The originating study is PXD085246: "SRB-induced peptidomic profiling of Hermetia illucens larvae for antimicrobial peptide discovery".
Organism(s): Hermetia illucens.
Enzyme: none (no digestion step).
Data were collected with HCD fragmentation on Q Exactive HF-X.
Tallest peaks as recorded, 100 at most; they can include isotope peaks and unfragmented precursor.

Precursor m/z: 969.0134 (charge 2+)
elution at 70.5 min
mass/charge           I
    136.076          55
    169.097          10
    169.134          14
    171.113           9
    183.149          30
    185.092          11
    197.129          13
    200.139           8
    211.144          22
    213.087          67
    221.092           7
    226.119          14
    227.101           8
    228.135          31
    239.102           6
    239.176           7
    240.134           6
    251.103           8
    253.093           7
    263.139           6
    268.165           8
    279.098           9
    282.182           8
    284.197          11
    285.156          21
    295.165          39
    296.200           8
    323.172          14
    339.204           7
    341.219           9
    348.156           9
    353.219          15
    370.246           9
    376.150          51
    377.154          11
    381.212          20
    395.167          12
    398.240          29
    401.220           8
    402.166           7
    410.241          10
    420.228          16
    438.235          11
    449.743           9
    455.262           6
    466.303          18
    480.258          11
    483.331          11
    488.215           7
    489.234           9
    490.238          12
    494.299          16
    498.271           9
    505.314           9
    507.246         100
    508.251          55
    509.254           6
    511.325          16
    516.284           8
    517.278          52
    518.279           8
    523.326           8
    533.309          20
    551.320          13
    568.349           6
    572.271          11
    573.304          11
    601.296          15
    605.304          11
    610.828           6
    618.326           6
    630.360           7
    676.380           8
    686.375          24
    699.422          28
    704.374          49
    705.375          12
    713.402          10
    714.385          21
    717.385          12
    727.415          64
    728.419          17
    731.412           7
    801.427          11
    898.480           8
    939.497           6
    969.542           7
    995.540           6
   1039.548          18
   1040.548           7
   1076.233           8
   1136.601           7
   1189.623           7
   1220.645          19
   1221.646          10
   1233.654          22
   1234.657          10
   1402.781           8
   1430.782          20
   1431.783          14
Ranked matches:
* EGAHLPVPPPPQPIPDYI, probability 0.99
Modified residues: none
Formula: C92H137N21O25
Monoisotopic mass: 1936.0094 Da
Residues whose order the peaks leave open: E1-H4, L5-P6, P11-Q12, P13-I14, P15-D16, Y17-I18
Assignments: imm(Y) 136.076, y2 295.165, internal-PPQ 323.172, internal-QPI 339.204, internal-PDY 376.150, internal-PDY isotope 377.154, b4 395.167, internal-PPPQ 420.228, b9^2+ 449.743, y4-H2O 489.234, b5-H2O 490.238, b10^2+ 498.271, y4 507.246, y4 isotope 508.251, y4 2nd isotope 509.254, internal-PPPPQ 517.278, internal-PPPPQ isotope 518.279, internal-PPQPI 533.309, b6 605.304, b12^2+ 610.828, internal-PPPQPI 630.360, a7 676.380, b7 704.374, b7 isotope 705.375, y6 717.385, b8 801.427, b9 898.480, b10 995.540, y9 1039.548, y9 isotope 1040.548, y10 1136.601, b12 1220.645, b12 isotope 1221.646, y11 1233.654, y11 isotope 1234.657, a14 1402.781, b14 1430.782, b14 isotope 1431.783